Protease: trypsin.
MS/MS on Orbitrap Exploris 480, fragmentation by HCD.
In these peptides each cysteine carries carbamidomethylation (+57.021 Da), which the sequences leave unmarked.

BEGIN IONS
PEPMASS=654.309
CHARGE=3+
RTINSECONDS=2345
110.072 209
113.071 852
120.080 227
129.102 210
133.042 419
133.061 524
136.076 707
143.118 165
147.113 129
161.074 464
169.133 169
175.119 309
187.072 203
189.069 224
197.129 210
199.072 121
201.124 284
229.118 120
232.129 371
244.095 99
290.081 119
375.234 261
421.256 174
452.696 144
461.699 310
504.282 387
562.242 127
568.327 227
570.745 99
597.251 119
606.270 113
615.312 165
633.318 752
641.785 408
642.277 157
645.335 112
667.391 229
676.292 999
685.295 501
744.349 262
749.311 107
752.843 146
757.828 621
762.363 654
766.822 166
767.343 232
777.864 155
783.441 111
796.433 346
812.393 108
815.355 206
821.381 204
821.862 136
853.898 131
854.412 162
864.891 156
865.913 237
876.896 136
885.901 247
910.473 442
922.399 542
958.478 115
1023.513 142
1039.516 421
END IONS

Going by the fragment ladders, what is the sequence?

For the precursor at m/z 654.309 in charge state 3+, the neutral mass is 1959.905 Da.

y series, reading in from the C-terminus, initial value water plus a proton (19.018):
y1 175.119: +156.101 = R
y3 375.234: +200.115 = a gap, perhaps L/I + S, or T + V
y4 504.282: +129.048 = E
y5 633.318: +129.036 = E
y6 762.363: +129.045 = E
y7 922.399: +160.036 = C(+57.02)
Delta (MH+ - last y): 1038.51 = a gap that this step does not resolve

b series, N-terminal residue first, counted from a proton (1.007):
b? 421.256: +420.249 = a gap that this step does not resolve
b? 568.327: +147.071 = F
b? 667.391: +99.064 = V
b? 796.433: +129.042 = E
b? 910.473: +114.040 = a mass that would fit N, or G + G
b? 1039.516: +129.043 = E

Partial sequence: <420.249>FVE<114.040>ECEEE<200.115>R.

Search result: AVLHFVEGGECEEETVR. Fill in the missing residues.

420.249: AVLH, 420.249 by calculation
114.040: GG, 114.043 by calculation
200.115: TV, 200.116 by calculation
The peptide's calculated mass is 1959.900 Da.

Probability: 99%
Assignments:
| m/z | ion |
|---|---|
| 175.12 | y1 |
| 375.23 | y3 |
| 504.28 | y4 |
| 633.32 | y5 |
| 762.36 | y6 |
| 922.40 | y7 |
| 461.70 | y7++ |
| 421.26 | b4 |
| 568.33 | b5 |
| 667.39 | b6 |
| 796.43 | b7 |
| 910.47 | b9 |
| 1039.52 | b10 |
| 615.31 | y5-H2O |
| 744.35 | y6-H2O |
| 452.70 | y7-H2O++ |
| 143.12 | a2 |
| 110.07 | immonium H |
| 120.08 | immonium F |
| 133.04 | immonium C(cam) |